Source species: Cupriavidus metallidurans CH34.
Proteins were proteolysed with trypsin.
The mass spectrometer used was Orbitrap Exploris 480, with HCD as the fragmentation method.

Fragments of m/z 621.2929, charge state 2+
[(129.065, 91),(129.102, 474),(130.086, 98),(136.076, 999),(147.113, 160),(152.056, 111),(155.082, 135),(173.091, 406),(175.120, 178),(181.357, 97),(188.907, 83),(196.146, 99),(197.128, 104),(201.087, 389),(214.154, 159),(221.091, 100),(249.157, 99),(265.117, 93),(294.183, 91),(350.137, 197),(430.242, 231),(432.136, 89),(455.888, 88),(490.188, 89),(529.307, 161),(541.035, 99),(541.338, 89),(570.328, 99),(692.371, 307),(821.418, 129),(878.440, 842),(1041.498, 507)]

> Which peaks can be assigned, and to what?
136.076 is immonium Y, 155.082 is int(GP), 173.091 is a2, 175.120 is y1, 201.087 is b2, 221.091 is int(YG), 350.137 is int(EYG), 430.242 is y4, 529.307 is y5, 692.371 is y6, 821.418 is y7, 878.440 is y8, 1041.498 is y9

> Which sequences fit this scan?
AEYGEYVTGPR
How sure: confident
Also possible: nothing close

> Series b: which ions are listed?
b2.

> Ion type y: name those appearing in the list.
y1, y4, y5, y6, y7, y8 and y9.

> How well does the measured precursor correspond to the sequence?
theoretical_mz=621.2935; error=-0.9 ppm.

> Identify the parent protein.
Ketol-acid reductoisomerase (NADP(+)) (ilvC, Q1LPX7), residues 254 to 264.